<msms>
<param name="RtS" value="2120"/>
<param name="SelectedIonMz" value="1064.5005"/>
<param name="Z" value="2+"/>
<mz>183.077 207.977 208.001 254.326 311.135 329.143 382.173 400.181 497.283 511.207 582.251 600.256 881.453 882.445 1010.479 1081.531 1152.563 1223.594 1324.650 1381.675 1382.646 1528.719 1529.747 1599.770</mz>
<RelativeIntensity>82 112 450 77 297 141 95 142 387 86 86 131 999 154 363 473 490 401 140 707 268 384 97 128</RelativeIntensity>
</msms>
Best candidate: EAQAEAFGTAAAEPASEPQPR, 99%
Elemental formula: C90H138N26O34 | Calculated mass: 2126.9869 Da | Matched intensity: 83% | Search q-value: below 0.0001 | Stretches of unproven order: E1-Q3, P14-E17, P18-R21
Identified fragments:
- 183.077: b2-H2O
- 311.135: b3-H2O
- 329.143: b3
- 382.173: b4-H2O
- 400.181: b4
- 497.283: y4
- 511.207: b5-H2O
- 582.251: b6-H2O
- 600.256: b6
- 881.453: y8
- 1010.479: y9
- 1081.531: y10
- 1152.563: y11
- 1223.594: y12
- 1324.650: y13
- 1381.675: y14
- 1528.719: y15
- 1599.770: y16

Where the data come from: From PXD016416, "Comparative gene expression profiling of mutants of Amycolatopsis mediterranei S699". This one is from Amycolatopsis mediterranei S699. Sample conditions: material: cells. Enzyme: trypsin. Recorded on Q Exactive.